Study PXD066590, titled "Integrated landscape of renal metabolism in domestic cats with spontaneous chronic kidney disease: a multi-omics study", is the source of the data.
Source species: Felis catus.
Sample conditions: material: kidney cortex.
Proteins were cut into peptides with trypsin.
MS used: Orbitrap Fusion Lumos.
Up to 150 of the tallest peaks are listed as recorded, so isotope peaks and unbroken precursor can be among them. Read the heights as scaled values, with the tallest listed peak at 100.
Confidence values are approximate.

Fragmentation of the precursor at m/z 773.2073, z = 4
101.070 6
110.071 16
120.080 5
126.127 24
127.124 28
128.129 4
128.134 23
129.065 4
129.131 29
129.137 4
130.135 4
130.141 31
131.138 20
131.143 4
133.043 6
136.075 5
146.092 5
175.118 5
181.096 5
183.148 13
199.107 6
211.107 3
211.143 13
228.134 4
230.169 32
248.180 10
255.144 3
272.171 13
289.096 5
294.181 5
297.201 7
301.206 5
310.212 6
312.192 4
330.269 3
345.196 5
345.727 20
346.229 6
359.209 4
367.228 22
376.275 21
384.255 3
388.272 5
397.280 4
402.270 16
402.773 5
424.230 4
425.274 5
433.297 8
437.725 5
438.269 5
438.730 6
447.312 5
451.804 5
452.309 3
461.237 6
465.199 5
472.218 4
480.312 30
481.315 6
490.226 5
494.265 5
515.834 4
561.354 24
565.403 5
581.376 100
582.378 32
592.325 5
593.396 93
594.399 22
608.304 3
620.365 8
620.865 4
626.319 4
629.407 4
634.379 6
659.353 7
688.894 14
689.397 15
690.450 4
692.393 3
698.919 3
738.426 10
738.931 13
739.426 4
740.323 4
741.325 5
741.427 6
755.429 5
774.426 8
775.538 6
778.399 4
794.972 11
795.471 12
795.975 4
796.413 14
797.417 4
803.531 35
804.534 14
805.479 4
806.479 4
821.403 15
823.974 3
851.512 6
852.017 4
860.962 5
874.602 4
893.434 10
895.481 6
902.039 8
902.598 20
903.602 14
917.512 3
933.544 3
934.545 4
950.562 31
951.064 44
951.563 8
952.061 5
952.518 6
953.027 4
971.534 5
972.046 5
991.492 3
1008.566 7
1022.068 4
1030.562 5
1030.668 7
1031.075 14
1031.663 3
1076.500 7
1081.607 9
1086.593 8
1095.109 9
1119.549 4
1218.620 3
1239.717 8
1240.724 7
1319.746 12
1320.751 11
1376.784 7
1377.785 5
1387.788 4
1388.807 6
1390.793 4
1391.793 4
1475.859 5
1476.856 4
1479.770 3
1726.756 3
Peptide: [TMT6plex]-HLLPLVQC[Carbamidomethyl]PTLIVHGEK[TMT6plex]DPLVPR
P(correct): 99%
PTMs: a TMT 6/10/11-plex tag on the N-terminus, carbamidomethylation on C8 and a TMT 6/10/11-plex tag on K17; Chemical formula: C136[13C]8H239N35[15N]2O35S; Theoretical neutral mass: 3088.7989 Da; Error: +0.4 ppm; Bond coverage: 17 of 22; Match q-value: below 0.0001; Taxon: Felis catus; Observed mass: 3088.800 Da; Residues whose order the peaks leave open: G15-D18, P19-V21
Peaks accounted for:
101.07 → immonium Q
110.07 → immonium H
126.13 → reporter
127.12 → reporter
128.13 → reporter
128.13 → reporter
129.13 → reporter
129.14 → reporter
130.14 → reporter
130.14 → reporter
131.14 → reporter
131.14 → reporter
133.04 → immonium C(cam)
175.12 → y1
181.10 → PT-H2O internal
183.15 → LP-CO internal
199.11 → PT internal
211.14 → LP internal
228.13 → VQ internal
230.17 → whole tag
255.14 → y2-NH3
272.17 → y2
289.10 → QC[Carbamidomethyl] internal
294.18 → PTL-H2O internal
297.20 → b3(2+)
310.21 → PLV internal
312.19 → PTL internal
345.73 → b4(2+)
346.23 → b4(2+) 13C
367.23 → b1
402.27 → b5(2+)
402.77 → b5(2+) 13C
425.27 → PTLI internal
438.27 → PLVQ internal
451.80 → b6(2+)
452.31 → b6(2+) 13C
472.22 → C[Carbamidomethyl]PTL internal
480.31 → b2
481.32 → b2 13C
515.83 → b7(2+)
565.40 → a3
581.38 → y5
582.38 → y5 13C
593.40 → b3
594.40 → b3 13C
620.37 → y9(2+)
620.87 → y9(2+) 13C
659.35 → GEK[TMT6plex]D internal
688.89 → y10(2+)
689.40 → y10(2+) 13C
690.45 → b4
738.43 → y11(2+)
738.93 → y11(2+) 13C
775.54 → a5
794.97 → y12(2+)
795.47 → y12(2+) 13C
795.98 → y12(2+) 13C2
803.53 → b5
804.53 → b5 13C
851.51 → y13(2+)
852.02 → y13(2+) 13C
874.60 → a6
902.04 → y14(2+)
902.60 → b6
903.60 → b6 13C
950.56 → y15(2+)
951.06 → y15(2+) 13C
951.56 → y15(2+) 13C2
952.06 → y15(2+) 13C3
1022.07 → y16-NH3(2+)
1239.72 → y9
1240.72 → y9 13C
1376.78 → y10
1377.79 → y10 13C
1475.86 → y11
1476.86 → y11 13C